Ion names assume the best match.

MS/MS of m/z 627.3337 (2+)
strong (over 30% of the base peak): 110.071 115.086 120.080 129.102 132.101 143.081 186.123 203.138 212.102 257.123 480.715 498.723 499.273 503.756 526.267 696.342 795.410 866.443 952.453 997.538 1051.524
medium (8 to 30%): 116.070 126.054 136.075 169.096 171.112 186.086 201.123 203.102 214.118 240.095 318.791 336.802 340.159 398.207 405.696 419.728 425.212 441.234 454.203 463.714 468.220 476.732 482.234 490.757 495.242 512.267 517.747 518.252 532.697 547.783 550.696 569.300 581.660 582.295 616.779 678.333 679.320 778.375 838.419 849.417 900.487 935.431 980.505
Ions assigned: 132.101 (y1 +L); 203.138 (y2 +A); 900.487 (y8); 997.538 (y9 +P); 499.273 (y9++); 143.081 (b2 +AA); 257.123 (b3 +N); 468.220 (b5 +PN); 838.419 (b8 +QNK); 952.453 (b9 +N); 476.732 (b9++); 1051.524 (b10 +V); 526.267 (b10++); 980.505 (y9-NH3); 490.757 (y9-NH3++); 547.783 (y10-NH3++); 240.095 (b3-NH3); 935.431 (b9-NH3); 115.086 (a2); 171.112 (int VA); 186.086 (int AN); 186.123 (int NV-CO); 212.102 (int NP); 214.118 (int NV); 340.159 (int PNQ); 454.203 (int NPNQ); 582.295 (int PNQNK); 696.342 (int PNQNKN)
Peptide candidates:
- AANPNQNKNVAL (almost certain, 99%)
Formula: C52H88N18O18 | Calculated monoisotopic mass: 1252.6524 Da | Mass error: +0.4 ppm | Protein match: ELAV-like protein 1 (ELAVL1, Q15717) | Residues the ladder does not order: Q6-K8

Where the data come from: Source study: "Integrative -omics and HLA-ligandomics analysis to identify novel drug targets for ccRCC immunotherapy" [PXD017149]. The sample was taken from Homo sapiens. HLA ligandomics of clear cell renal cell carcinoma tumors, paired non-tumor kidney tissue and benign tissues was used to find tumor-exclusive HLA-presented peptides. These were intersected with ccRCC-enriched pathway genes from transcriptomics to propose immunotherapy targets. Conditions of this sample: material: tumor tissue; clinical group: clear cell renal cell carcinoma; extract: HLA class II peptides (Tü39 and L243 immunoprecipitation). These are peptides measured without any protease digest. Mass spectrometer LTQ Orbitrap, fragmentation HCD.